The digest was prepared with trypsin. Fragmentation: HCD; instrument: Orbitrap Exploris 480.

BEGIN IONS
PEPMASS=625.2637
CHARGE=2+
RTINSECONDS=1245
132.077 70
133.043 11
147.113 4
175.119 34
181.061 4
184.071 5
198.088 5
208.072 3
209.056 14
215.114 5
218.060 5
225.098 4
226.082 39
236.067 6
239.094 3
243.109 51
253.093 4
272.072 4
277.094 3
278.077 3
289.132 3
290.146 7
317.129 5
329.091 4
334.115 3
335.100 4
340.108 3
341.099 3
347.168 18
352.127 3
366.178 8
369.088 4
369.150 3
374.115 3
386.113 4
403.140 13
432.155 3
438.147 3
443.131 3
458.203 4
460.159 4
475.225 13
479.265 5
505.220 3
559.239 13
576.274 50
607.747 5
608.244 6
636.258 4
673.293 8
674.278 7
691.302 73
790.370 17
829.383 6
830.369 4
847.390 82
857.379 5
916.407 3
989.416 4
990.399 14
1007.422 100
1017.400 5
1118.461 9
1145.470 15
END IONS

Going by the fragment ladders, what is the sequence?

The precursor at m/z 625.2637, charge 2+, has a neutral mass of 1248.513 Da.

y series read C-terminus first; origin at water plus a proton (19.018):
y1 175.119: +156.101 = R
y2 290.146: +115.027 = D
y3 347.168: +57.022 = G
y4 475.225: +128.057 = Q
y5 576.274: +101.049 = T
y6 691.302: +115.028 = D
y7 790.370: +99.068 = V
y8 847.390: +57.020 = G
y9 1007.422: +160.032 = C(+57.02)
Delta mass, final y ion to intact peptide (MH+): 242.10 = a mass that would fit N + Q

Here is the b series, read from the N-terminus and starting from a proton (1.007):
b2 243.109: +242.102 = a mass that would fit N + Q
b3 403.140: +160.031 = C(+57.02)
b4 460.159: +57.019 = G

The steps fix <242.102>C(+57.02)GVDTQGDR, where a mass stands for residues that they leave open.

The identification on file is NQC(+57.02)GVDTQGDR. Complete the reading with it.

Gap 242.102 -> NQ (242.102)
Its calculated mass is 1248.515 Da, and the precursor gives 1248.513.

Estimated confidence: near certain
Annotated peaks:
ion	m/z
immonium C(cam)	133.04
y1	175.12
a2	215.11
internal C(+57.02)G	218.06
b2-H2O	225.10
b2-NH3	226.08
b2	243.11
y2	290.15
internal C(+57.02)GV	317.13
y3	347.17
b3-NH3	386.11
b3	403.14
internal C(+57.02)GVD	432.16
b4-NH3	443.13
y4-NH3	458.20
b4	460.16
y4	475.23
y5	576.27
y6-H2O	673.29
y6-NH3	674.28
y6	691.30
y7	790.37
y8-H2O	829.38
y8-NH3	830.37
y8	847.39
y9-H2O	989.42
y9-NH3	990.40
y9	1007.42
y10-NH3	1118.46